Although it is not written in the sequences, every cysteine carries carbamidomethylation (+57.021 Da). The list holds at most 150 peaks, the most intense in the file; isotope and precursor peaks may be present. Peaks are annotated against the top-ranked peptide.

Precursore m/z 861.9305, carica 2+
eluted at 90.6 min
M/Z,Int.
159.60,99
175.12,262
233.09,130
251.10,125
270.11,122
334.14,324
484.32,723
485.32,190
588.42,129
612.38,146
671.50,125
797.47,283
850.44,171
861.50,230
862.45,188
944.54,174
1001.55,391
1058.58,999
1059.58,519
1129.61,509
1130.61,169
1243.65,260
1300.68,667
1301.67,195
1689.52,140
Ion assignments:
y1 175.12
y4 484.32
y5 612.38
y7 797.47
y8 944.54
y9 1001.55
y10 1058.58
y11 1129.61
y12 1243.65
y13 1300.68
b2 251.10
b2-H2O 233.09
b3-H2O 334.14
y4 isotope 485.32
y10 isotope 1059.58
y11 isotope 1130.61
Possible identities: {"YSTAGNAGGFNAQPLVR": 0.99}
PTMs: none | Theoretical neutral mass: 1721.8485 Da | Precursor mass error: -1.2 ppm | Cleavages seen: 11 of 16 | Source protein: Amidophosphoribosyltransferase (purF, O67236) | Protein positions: 74-90 | Protein's organism: Aquifex aeolicus | Order taken from the database: Y1-S2, T3-A4, N11-A12, P14-V16

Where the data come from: Sample: Aquifex aeolicus. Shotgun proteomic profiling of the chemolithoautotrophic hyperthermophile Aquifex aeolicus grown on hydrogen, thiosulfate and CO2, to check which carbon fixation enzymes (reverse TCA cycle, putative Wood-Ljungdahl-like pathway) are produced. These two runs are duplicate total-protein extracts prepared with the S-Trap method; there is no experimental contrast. Conditions of this sample: strain: VF5; material: cells; medium: SME mineral medium with thiosulfate under H2/CO2; time: late exponential phase; extract: total protein extract (5% SDS), S-Trap digestion. Cleaved with trypsin. Peptides were fragmented with HCD and the spectra were recorded on Q Exactive.